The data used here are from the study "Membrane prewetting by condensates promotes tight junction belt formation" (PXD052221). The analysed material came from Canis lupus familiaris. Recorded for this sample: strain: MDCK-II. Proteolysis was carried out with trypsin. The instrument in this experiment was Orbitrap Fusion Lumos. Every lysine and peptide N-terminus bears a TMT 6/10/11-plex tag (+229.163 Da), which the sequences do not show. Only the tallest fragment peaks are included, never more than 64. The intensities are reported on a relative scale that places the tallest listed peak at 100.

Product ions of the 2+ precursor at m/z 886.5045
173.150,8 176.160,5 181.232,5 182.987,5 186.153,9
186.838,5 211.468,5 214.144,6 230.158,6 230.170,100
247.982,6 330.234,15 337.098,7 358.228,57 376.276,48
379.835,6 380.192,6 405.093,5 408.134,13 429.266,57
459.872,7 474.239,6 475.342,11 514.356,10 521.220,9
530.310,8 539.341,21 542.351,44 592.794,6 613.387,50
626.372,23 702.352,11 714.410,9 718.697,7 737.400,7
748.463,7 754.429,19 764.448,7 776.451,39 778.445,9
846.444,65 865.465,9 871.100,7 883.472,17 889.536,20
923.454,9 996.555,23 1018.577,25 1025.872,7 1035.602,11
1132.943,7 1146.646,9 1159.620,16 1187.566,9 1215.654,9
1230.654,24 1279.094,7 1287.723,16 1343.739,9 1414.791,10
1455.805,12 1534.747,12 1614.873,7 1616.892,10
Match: QALAYLEQSYK
Confidence: 0.99
Lower-ranked matches: none in contention
Formula: C76[13C]8H132N16[15N]2O23; Theoretical neutral mass: 1770.9922 Da; Intensity explained: 64%; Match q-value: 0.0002; From protein: Nuclear pore complex protein Nup93 (NUP93, A0A8C0M599); Protein's organism: Canis lupus; Measured neutral mass: 1770.994 Da; Residues the ladder does not order: none
Peak labels: 376.276 is y1+; 539.341 is y2+; 626.372 is y3+; 754.429 is y4+; 883.472 is y5+; 996.555 is y6+; 1159.620 is y7+; 1230.654 is y8+; 1343.739 is y9+; 1414.791 is y10+; 358.228 is b1+; 429.266 is b2+; 542.351 is b3+; 613.387 is b4+; 776.451 is b5+; 889.536 is b6+; 1018.577 is b7+; 1146.646 is b8+; 737.400 is y4-NH3+; 865.465 is y5-H2O+; 1215.654 is b9-H2O+; 330.234 is a1+; 514.356 is a3+; 230.170 is intact tag